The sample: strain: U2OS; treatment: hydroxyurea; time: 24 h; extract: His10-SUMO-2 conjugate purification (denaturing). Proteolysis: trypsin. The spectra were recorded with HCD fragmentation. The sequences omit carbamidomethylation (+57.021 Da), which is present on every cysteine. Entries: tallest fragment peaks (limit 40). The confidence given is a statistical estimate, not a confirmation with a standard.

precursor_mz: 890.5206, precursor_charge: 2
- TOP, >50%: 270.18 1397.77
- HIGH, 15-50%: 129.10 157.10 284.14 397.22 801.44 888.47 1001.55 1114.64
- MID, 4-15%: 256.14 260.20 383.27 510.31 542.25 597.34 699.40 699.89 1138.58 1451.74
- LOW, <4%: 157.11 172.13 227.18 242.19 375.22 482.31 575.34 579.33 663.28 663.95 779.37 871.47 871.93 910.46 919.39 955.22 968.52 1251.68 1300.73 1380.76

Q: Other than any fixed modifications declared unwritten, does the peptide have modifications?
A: Yes, list carbamylation on the N-terminus.

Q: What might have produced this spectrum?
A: (carb)-ILIPWLLSPESLDIK, secure

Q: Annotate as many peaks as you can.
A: 260.20 = y2; 375.22 = y3; 575.34 = y5; 801.44 = y7; 888.47 = y8; 1001.55 = y9; 1114.64 = y10; 1300.73 = y11; 1397.77 = y12; 699.40 = y12++; 157.10 = b1; 270.18 = b2; 383.27 = b3; 129.10 = a1; 242.19 = a2; 227.18 = internal LI; 256.14 = internal PW-CO; 284.14 = internal PW; 397.22 = internal IPW; 510.31 = internal LIPW; 542.25 = internal PESLD; 597.34 = internal PWLLS

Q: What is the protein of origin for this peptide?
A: Atlastin-1 (ATL1, Q8WXF7), residues 299 to 313.